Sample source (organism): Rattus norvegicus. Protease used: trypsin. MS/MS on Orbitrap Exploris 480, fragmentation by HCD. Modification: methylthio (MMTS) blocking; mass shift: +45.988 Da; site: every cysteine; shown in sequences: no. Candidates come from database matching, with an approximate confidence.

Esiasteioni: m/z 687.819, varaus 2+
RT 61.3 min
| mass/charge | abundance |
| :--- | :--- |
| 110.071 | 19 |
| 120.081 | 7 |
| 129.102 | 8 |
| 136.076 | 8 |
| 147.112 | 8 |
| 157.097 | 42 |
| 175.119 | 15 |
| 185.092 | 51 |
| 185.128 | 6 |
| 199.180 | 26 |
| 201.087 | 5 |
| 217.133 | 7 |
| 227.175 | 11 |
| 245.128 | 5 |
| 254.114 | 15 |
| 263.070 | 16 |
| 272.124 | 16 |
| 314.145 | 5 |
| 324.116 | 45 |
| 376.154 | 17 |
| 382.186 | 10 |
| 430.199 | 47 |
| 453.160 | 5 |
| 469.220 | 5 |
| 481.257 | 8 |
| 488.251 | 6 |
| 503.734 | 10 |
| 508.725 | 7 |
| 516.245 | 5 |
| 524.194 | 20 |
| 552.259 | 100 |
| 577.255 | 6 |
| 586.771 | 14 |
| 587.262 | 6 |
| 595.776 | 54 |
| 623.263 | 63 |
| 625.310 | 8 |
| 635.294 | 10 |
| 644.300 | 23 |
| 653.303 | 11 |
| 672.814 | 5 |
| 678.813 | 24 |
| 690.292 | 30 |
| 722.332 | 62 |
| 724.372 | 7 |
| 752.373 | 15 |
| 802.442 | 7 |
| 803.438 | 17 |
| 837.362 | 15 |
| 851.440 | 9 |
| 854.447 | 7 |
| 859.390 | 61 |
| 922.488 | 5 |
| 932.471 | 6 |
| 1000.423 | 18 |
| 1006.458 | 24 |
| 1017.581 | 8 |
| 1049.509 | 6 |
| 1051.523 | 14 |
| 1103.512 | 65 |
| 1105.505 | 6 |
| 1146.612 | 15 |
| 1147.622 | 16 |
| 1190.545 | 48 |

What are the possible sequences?
SPSPFHVVAECR
P(correct): 99%

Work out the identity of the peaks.
ion	m/z
y1	175.119
y2	324.116
y3	453.160
y4	524.194
y5	623.263
y6	722.332
y7	859.390
y7^2	430.199
y8	1006.458
y8^2	503.734
y9	1103.512
y9^2	552.259
y10	1190.545
y10^2	595.776
y11^2	644.300
b2	185.092
b3	272.124
b5	516.245
b6	653.303
b7	752.373
b8	851.440
b10	1051.523
y10-H2O^2	586.771
y10-NH3^2	587.262
b3-H2O	254.114
b6-H2O	635.294
a2	157.097
a5	488.251
a6	625.310
a7	724.372
prec-H2O^2	678.813
int(AE)	201.087
int(PF-CO)	217.133
int(PF)	245.128
int(PFH)	382.186
int(SPFH)	469.220
int(PFHV)	481.257
imm H	110.071
imm F	120.081
Likely also present: M[+15.9949]DIYFPDEDSK/2 at m/z 688.29, with y1 147.112, b2 263.070, b3 376.154, y6 690.292, y7 837.362, y8 1000.423